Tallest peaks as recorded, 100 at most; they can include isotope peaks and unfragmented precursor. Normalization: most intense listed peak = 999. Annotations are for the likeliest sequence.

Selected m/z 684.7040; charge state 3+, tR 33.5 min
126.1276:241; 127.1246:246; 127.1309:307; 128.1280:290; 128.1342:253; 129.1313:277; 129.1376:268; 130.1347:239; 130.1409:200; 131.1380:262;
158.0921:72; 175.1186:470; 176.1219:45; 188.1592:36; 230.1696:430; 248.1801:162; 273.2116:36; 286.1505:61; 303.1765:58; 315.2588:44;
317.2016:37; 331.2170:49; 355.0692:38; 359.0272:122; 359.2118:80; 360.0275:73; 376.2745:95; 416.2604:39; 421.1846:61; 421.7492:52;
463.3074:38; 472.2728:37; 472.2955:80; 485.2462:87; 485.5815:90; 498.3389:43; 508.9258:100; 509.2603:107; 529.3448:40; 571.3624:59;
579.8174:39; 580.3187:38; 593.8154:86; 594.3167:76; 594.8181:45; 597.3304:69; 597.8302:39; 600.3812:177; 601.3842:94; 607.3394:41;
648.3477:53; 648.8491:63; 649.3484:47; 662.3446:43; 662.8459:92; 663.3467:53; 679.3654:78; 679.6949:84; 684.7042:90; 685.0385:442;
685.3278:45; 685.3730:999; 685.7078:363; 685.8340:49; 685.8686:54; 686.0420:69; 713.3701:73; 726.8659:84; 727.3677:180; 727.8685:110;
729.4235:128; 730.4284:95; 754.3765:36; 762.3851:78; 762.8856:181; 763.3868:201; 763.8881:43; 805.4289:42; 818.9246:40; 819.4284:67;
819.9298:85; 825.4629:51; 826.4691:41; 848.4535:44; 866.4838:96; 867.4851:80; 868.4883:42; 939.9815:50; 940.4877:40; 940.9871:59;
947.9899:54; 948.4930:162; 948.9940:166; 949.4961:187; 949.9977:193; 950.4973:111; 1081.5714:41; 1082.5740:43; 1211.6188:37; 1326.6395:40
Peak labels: y1 (175.1186), y2 (303.1765), y3 (416.2604), y4 (529.3448), y5 (600.3812), y6 (729.4235), y7 (866.4838), y9 (1081.5714), b1 (359.2118), b2 (472.2955), b3 (571.3624), b5(2+) (421.7492), b8(2+) (593.8154), b9(2+) (662.3446), b10(2+) (726.8659), b11(2+) (762.3851), b12(2+) (818.9246), y1-NH3 (158.0921), y2-NH3 (286.1505), b5-NH3 (825.4629), a1 (331.2170), p(3+) (684.7042), whole tag (230.1696), reporter ion (126.1276), reporter ion (127.1246), reporter ion (127.1309), reporter ion (128.1280), reporter ion (128.1342), reporter ion (129.1313), reporter ion (129.1376), reporter ion (130.1347), reporter ion (130.1409), reporter ion (131.1380), y1 isotope (176.1219), b8(2+) isotope (594.3167), b8(2+) 2nd isotope (594.8181), y5 isotope (601.3842), y6 isotope (730.4284), b12(2+) isotope (819.4284), b12(2+) 2nd isotope (819.9298), b5-NH3 isotope (826.4691), y7 isotope (867.4851), y7 2nd isotope (868.4883), y9 isotope (1082.5740)
Sequence: [+229.1629]-ELVRDESQHEALIQR (0.99)
Elemental formula: C84[13C]4H147N26[15N]O29 | Calculated mass: 2051.0963 Da | Intensity explained: 49% | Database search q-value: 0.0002 | From protein: Uncharacterized protein, isoform C (Dmel\CG9784, M9PHS8) | Position in protein: 236-250 | Precursor neutral mass: 2051.090 Da | Residues the ladder does not order: R4-D5, S7-Q8

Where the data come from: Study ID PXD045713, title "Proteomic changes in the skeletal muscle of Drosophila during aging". The sample was obtained from Drosophila melanogaster. Sample conditions: run type: fraction series; strain: w1118; material: thorax (skeletal muscle), male; mixed conditions: age 1 week and 8 weeks; fraction: 2. The protease used was trypsin. Acquisition: HCD on Orbitrap Fusion.